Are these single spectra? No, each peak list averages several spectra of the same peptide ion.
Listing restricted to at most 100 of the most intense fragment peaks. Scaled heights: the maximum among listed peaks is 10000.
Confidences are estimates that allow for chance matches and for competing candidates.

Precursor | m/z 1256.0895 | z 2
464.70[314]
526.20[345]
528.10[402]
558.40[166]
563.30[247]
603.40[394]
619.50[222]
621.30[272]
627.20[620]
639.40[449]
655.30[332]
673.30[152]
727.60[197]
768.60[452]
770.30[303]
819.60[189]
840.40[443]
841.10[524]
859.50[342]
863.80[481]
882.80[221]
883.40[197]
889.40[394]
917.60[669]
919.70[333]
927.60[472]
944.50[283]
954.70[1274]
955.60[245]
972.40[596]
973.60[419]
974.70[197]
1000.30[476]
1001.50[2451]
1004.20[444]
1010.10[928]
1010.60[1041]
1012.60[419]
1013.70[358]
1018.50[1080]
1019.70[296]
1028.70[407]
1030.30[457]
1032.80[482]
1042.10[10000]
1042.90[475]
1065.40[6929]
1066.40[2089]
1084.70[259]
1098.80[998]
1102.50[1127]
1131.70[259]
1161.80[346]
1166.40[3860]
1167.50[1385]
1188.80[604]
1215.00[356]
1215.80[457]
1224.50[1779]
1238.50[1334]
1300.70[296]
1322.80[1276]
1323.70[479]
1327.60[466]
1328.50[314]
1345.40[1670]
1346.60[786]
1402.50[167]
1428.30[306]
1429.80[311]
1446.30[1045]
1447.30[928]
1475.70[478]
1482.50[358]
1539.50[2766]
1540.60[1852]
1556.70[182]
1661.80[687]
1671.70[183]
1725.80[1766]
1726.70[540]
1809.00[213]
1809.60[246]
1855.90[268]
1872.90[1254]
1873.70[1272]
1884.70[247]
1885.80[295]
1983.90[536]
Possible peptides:
* EGEIPIFWGC(cam)GVTPQNVVM(ox)M(ox)SK (confidence 99%)
Chemical formula: C110H171N27O34S3; Calculated monoisotopic mass: 2510.1644 Da; Bond coverage: 13 of 21; Protein: Putative hydro-lyase C5H10.01 (SPAC5H10.01, Q09674)
Assignments: 526.20 = b5 | 528.10 = y4 | 621.30 = b6-H2O | 627.20 = y5 | 639.40 = b6 | 770.30 = y14++ | 840.40 = y7 | 944.50 = a8 | 972.40 = b8 | 973.60 = b8 M+1 | 1001.50 = a9 | 1042.10 = y18++ | 1065.40 = y9 | 1066.40 = y9 M+1 | 1098.80 = y19++ | 1166.40 = y10 | 1167.50 = y10 M+1 | 1322.80 = y12 | 1323.70 = y12 M+1 | 1327.60 = b12-H2O | 1328.50 = b12-H2O M+1 | 1345.40 = b12 | 1346.60 = b12 M+1 | 1446.30 = b13 | 1447.30 = b13 M+1 | 1482.50 = y13 | 1539.50 = y14 | 1540.60 = y14 M+1 | 1671.70 = b15 | 1725.80 = y15 | 1726.70 = y15 M+1 | 1872.90 = y16 | 1884.70 = b17 | 1885.80 = b17 M+1 | 1983.90 = b18

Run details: Sample source (organism): Schizosaccharomyces pombe. Fragmentation method: CID. Fragment m/z values are accurate only to about 0.5.